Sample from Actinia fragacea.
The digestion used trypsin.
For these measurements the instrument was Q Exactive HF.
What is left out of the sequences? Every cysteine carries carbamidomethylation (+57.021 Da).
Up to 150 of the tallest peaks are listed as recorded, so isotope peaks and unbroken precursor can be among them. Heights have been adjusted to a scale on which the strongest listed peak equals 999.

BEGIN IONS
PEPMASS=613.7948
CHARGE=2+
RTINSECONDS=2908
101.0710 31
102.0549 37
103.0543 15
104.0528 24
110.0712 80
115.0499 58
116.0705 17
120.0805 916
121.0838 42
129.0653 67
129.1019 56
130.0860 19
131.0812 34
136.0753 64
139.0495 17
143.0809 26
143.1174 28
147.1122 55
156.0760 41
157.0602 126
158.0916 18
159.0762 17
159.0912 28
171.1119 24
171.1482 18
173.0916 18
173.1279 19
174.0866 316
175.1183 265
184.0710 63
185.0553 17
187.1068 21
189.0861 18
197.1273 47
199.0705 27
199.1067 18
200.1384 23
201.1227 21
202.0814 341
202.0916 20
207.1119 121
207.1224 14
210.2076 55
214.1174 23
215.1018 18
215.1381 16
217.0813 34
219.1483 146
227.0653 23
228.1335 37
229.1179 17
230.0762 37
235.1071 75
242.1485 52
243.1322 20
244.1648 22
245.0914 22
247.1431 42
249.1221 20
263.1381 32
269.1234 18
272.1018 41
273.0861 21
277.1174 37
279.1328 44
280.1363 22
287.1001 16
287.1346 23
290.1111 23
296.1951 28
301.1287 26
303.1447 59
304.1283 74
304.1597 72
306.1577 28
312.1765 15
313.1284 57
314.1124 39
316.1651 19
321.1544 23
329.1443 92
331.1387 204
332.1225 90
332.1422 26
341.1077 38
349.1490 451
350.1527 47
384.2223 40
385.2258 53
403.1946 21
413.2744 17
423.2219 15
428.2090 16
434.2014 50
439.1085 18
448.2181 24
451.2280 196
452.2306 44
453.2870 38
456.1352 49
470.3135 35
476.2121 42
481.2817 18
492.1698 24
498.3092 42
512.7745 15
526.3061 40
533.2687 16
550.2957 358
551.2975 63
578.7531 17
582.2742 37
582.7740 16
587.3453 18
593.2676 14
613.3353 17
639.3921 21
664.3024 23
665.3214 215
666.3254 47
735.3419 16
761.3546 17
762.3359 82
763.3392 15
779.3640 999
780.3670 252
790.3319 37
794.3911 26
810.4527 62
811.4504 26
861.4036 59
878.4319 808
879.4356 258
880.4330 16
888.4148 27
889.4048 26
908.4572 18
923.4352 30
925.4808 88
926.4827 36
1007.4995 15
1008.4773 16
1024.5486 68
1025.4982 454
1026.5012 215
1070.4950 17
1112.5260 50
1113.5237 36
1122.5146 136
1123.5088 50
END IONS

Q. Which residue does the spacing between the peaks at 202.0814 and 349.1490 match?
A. The observed gap, 147.0676, agrees with the residue mass of phenylalanine (F), 147.0684.

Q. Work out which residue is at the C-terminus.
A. R = arginine.

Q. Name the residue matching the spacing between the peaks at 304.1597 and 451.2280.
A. Gap 147.0683: phenylalanine (F), residue mass 147.0684.

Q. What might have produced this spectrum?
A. NSFVNDVFER
Est. probability: 0.99

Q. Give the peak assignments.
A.
102.0549 imm E
120.0805 imm F
121.0838 imm F 13C
158.0916 y1-17
174.0866 a2
175.1183 y1
184.0710 b2-18
185.0553 b2-17
187.1068 DV-28 internal
202.0814 b2
207.1119 SF-28 internal
214.1174 VN internal
215.1018 DV internal
219.1483 FV-28 internal
230.0762 ND internal
235.1071 SF internal
247.1431 FV internal
249.1221 FE-28 internal
277.1174 FE internal
287.1346 y2-17
304.1597 y2
321.1544 a3
329.1443 VND internal
331.1387 b3-18
332.1225 b3-17
332.1422 b3-18 13C
349.1490 b3
350.1527 b3 13C
428.2090 VNDV internal
434.2014 y3-17
448.2181 b4
451.2280 y3
452.2306 y3 13C
476.2121 FVND internal
533.2687 y4-17
550.2957 y4
551.2975 y4 13C
665.3214 y5
666.3254 y5 13C
761.3546 y6-18
762.3359 y6-17
763.3392 y6-17 13C
779.3640 y6
780.3670 y6 13C
861.4036 y7-17
878.4319 y7
879.4356 y7 13C
880.4330 y7 13C2
1008.4773 y8-17
1025.4982 y8
1026.5012 y8 13C
1112.5260 y9
1113.5237 y9 13C

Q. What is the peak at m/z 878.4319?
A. The annotation at m/z 878.4319 is y7, which stands for the last 7 residues (VNDVFER), charge 1+.

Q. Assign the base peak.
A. m/z 779.3640: y6, the last 6 residues (NDVFER), charge 1+.